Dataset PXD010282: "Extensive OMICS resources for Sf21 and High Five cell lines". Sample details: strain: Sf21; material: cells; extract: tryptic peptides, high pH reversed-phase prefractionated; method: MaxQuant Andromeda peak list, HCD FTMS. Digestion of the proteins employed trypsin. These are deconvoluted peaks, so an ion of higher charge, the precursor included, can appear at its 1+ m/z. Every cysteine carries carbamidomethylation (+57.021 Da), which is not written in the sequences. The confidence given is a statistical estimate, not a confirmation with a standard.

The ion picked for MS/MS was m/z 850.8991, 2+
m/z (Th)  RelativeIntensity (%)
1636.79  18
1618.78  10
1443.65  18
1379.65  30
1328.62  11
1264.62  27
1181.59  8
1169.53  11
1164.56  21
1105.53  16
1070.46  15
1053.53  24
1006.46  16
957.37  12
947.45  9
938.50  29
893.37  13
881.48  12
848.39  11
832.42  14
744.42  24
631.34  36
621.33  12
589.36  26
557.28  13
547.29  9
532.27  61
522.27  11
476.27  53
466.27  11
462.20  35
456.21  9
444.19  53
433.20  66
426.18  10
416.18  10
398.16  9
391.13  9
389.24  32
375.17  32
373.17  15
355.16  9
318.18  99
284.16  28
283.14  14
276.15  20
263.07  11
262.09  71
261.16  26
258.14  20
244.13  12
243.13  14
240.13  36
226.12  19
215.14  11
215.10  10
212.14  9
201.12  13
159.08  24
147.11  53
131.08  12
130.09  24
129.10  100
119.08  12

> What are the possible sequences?
GTVDM(+15.99)QDGHLVVN(+0.98)GNK
Estimated probability: 99%

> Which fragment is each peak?
y1-H2O (129.10), y3 (318.18), y4 (433.20), y5 (532.27), y1 (147.11), b3-H2O (240.13), y6 (631.34), y13-CH4SO (1379.65), y9 (938.50), y2 (261.16), y10 (1053.53), b2 (159.08), y7 (744.42), y1-NH3 (130.09), y11-NH3 (1164.56), b3 (258.14), y13 (1443.65), b11-CH4SO (1105.53), b10-CH4SO (1006.46), b4 (373.17), b10 (1070.46), b9-CH4SO (893.37), int. TV (201.12), y2-NH3 (244.13), b9 (957.37), a2 (131.08), y8 (881.48), b11 (1169.53), y12 (1328.62), int. DM(+15.99) (263.07), int. VD (215.10), y4-NH3 (416.18), b4-H2O (355.16), int. DM(+15.99)Q (391.13), y11 (1181.59)

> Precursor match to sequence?
Since the calculated m/z is 850.8991, the error works out to +0.1 ppm.

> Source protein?
Glyceraldehyde-3-phosphate dehydrogenase (GAPDH, M4Q0P2, Spodoptera frugiperda), residues 55 to 70.

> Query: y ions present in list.
y1, y2, y3, y4, y5, y6, y7, y8, y9, y10, y11, y12 and y13.